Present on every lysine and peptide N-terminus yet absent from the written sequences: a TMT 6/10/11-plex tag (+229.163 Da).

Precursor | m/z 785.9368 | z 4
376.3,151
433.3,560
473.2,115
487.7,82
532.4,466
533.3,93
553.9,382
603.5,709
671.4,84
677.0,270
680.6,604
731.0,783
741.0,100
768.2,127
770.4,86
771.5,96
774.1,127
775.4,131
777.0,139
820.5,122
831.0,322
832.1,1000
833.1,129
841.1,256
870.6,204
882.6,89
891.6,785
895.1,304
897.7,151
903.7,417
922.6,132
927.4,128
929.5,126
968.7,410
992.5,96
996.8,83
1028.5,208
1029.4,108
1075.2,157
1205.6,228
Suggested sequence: YVWAATAGGVFQSITPIEIDM(+15.99)IVGK (confidence 90%)
PTMs: oxidation on M21
Molecular formula: C140[13C]8H232N30[15N]2O40S
Calculated mass: 3139.7033 Da
Bond coverage: 12 of 24
Protein: Profilin-2 (PFN2, P35080)
Protein positions: 30-54
Residues the ladder does not order: Y1-A5, T6-A7, S13-I14, P16-I17, E18-I22
Peak assignments: 832.1 = b14-H2O^2; 891.6 = b15^2; 731.0 = y11^2; 603.5 = b10^2; 680.6 = y10^2; 433.3 = y2; 532.4 = y3; 968.7 = y15^2; 553.9 = b9^2; 831.0 = y13^2; 895.1 = y14^2; 677.0 = b11^2; 841.1 = b14^2; 1205.6 = b10; 1075.2 = y18^2; 376.3 = y1; 775.4 = y5-NH3 or b13-H2O^2; 820.5 = b5; 741.0 = b12^2; 992.5 = b7; 533.3 = y3 13C; 882.6 = b15-H2O^2; 996.8 = b17^2

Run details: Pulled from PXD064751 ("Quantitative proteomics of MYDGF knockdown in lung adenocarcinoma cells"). Sample species: Homo sapiens. For digestion, trypsin was used. The mass spectrometer used was Orbitrap Fusion Lumos, with CID as the fragmentation method. Fragment masses are of low resolution, good to about 0.5 m/z.